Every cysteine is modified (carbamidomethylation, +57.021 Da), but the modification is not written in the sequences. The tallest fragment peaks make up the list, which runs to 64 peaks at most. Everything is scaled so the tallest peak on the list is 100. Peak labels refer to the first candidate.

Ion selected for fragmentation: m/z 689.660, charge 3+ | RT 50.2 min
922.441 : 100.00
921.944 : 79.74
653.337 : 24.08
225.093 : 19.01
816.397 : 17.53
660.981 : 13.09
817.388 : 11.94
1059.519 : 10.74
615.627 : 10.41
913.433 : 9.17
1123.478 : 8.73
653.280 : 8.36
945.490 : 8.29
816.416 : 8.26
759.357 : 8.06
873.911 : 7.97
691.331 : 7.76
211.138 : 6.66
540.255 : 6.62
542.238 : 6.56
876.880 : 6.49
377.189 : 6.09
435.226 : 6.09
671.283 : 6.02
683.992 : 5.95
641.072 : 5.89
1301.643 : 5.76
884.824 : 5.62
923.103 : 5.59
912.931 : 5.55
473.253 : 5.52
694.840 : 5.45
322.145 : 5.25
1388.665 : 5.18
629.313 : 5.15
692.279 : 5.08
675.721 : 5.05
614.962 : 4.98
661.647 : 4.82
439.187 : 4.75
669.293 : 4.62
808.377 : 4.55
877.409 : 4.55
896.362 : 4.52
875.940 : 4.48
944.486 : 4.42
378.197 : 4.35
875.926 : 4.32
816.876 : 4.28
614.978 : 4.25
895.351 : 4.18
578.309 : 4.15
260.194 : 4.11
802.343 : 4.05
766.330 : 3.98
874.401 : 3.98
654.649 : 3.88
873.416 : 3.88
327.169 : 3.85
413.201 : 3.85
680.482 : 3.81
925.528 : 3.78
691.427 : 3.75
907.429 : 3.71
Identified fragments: 377.189 y3 +AMR, 540.255 y4 +Y, 653.337 y5 +L, 327.169 y5^2, 816.397 y6 +Y, 944.486 y7 +K, 1059.519 y8 +D, 1301.643 y10 +EI, 1388.665 y11 +S, 694.840 y11^2, 759.357 y12^2 +E, 816.876 y13^2 +D, 873.416 y14^2 +L, 921.944 y15^2 +P, 614.962 y15^3, 225.093 b2 +SH, 322.145 b3 +P, 766.330 b7, 1123.478 b10 +EID, 912.931 y15-H2O^2, 913.433 y15-NH3^2, 439.187 b8-H2O^2, 542.238 int PLDES, 671.283 int PLDESE, 873.911 y14^2+i, 922.441 y15^2+i
Top hit: SHPLDESEIDKYLYAMR
Probability: 99%
Lower-ranked matches: none in contention
PTMs: none | Calculated mass: 2065.9779 Da | Bond coverage: 12 of 16 | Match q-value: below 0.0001 | Neutral mass: 2065.958 Da | Order not shown by the fragments: S1-H2, E8-I9, A15-R17

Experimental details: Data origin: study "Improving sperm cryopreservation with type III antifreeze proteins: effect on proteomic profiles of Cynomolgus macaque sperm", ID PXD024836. The sample: organism: Macaca fascicularis; material: sperm. Proteolytic enzyme: trypsin. The mass spectrometer was timsTOF Pro.